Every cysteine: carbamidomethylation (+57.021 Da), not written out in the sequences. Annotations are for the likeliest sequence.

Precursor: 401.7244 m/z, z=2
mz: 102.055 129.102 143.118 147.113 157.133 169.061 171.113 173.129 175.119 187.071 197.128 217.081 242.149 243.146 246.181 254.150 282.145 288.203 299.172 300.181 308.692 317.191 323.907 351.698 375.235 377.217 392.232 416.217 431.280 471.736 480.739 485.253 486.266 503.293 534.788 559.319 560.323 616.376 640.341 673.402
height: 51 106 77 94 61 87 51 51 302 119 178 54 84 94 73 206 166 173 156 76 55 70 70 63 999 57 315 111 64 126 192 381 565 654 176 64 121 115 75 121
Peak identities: a1 = 102.055, internal-GL-CO = 143.118, b2-H2O = 169.061, internal-GL = 171.113, y1 = 175.119, b2 = 187.071, internal-LQ = 242.149, y4-H2O 2+ = 243.146, b3-H2O = 282.145, y2 = 288.203, internal-GLQ = 299.172, y5-NH3 2+ = 300.181, y5 2+ = 308.692, y3 = 375.235, y4-NH3 = 486.266, y4 = 503.293, y5 = 616.376, y6 = 673.402
First choice: EGLQSLR
Confidence: 0.99
Molecular formula: C33H59N11O12
Cleavages seen: 6 of 6
Measured neutral mass: 801.434 Da

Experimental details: Experimental condition: run type: standard. Note that fragmentation was by HCD. These are synthetic peptides, not a digest.